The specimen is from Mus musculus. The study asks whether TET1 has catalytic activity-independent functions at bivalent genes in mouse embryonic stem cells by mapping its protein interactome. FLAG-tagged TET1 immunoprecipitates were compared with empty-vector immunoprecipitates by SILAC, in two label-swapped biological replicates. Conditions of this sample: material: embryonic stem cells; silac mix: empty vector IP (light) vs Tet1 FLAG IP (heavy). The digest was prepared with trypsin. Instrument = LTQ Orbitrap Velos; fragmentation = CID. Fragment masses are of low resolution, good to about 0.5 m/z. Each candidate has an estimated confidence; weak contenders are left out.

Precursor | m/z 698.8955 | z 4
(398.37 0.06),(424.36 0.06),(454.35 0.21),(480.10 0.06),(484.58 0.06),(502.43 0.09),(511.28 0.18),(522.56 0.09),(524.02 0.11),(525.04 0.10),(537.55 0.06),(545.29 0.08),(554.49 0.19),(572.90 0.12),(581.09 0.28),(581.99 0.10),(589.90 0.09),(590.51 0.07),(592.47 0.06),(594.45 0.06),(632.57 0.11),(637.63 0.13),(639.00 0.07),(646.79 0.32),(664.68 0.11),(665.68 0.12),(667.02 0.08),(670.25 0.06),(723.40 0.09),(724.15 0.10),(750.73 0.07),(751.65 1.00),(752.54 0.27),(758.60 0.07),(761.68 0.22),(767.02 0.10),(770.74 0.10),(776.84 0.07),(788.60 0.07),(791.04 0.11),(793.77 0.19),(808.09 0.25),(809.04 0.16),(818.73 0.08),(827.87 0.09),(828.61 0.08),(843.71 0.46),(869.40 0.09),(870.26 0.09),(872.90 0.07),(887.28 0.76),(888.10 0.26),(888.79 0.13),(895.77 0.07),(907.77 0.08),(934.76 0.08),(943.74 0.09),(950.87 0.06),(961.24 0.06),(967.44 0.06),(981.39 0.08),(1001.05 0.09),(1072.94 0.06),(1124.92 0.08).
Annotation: 537.55 (b6), 554.49 (b12^2), 594.45 (b7), 637.63 (b14-H2O^2 or a8), 646.79 (b14^2), 665.68 (b8), 723.40 (y14^2), 751.65 (y15^2), 793.77 (b9), 843.71 (y17^2), 887.28 (y18^2), 907.77 (b10), 934.76 (y9), 943.74 (y19^2), 1001.05 (y20^2)
Match: LHGTAGGAQNLSALGALVNLSNAHLGSIK[Label:13C(6)15N(2)]
ID confidence: secure, 99%
Calculated mass: 2791.5184 Da
Precursor mass error: +12.3 ppm
Explained intensity: 42%
Backbone bonds with an ion: 10 of 28
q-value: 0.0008
Observed mass: 2791.553 Da